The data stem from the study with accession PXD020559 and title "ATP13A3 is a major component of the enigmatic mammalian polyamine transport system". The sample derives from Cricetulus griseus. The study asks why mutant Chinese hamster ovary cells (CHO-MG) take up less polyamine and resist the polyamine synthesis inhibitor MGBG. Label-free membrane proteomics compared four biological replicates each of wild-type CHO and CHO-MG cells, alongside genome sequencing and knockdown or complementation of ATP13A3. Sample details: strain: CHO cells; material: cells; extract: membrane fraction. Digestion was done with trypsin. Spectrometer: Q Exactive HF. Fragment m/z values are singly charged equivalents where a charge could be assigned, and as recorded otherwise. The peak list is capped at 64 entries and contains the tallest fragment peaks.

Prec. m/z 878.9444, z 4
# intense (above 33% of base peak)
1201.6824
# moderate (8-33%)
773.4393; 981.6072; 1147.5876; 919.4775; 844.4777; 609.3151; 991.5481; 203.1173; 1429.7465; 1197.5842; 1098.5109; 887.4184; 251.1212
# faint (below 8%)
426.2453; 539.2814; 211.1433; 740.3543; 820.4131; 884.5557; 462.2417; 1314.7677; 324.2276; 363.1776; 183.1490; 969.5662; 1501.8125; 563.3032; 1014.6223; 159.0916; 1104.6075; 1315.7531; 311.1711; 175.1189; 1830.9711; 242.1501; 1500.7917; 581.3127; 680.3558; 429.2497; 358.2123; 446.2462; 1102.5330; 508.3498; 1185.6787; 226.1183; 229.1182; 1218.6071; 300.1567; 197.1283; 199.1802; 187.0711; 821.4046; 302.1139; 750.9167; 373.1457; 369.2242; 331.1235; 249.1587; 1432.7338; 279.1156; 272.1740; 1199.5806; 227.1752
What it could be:
- FMPGAHVFPGGVLDAADGSADWLPLFAPLHGPPR: confident, 99%
Mods: none | Chemical formula: C165H238N42O42S | Calculated mass: 3511.7500 Da | Precursor error: -0.4 ppm | Cleavages seen: 16 of 33 | From protein: Acyl-coenzyme A diphosphatase NUDT19 (A0A8C2QJN3) | Protein positions: 47-80 | Organism: Cricetulus griseus | Order not shown by the fragments: F1-M2, P3-V7, P9-G11, L13-D17, G18-W22, P24-L25, P28-L29
Labelled peaks: 175.1189: y1 +R, 272.1740: y2 +P, 369.2242: y3 +P, 426.2453: y4 +G, 563.3032: y5 +H, 773.4393: y7 +PL, 844.4777: y8 +A, 991.5481: y9 +F, 1201.6824: y11 +PL, 1314.7677: y12 +L, 1830.9711: y17, 279.1156: b2 +FM, 740.3543: b7, 887.4184: b8 +F, 1098.5109: b11 +PGG, 1197.5842: b12 +V, 251.1212: a2, 183.1490: int(LP-CO), 187.0711: int(DA), 211.1433: int(LP), 226.1183: int(PGA), 229.1182: int(LD), 300.1567: int(LDA), 302.1139: int(DW), 311.1711: int(PGGV), 324.2276: int(LPL), 331.1235: int(ADGS), 358.2123: int(PLF), 363.1776: int(PGAH), 429.2497: int(PLFA), 462.2417: int(PGAHV), 539.2814: int(PGGVLD), 609.3151: int(PGAHVF), 159.0916: imm. W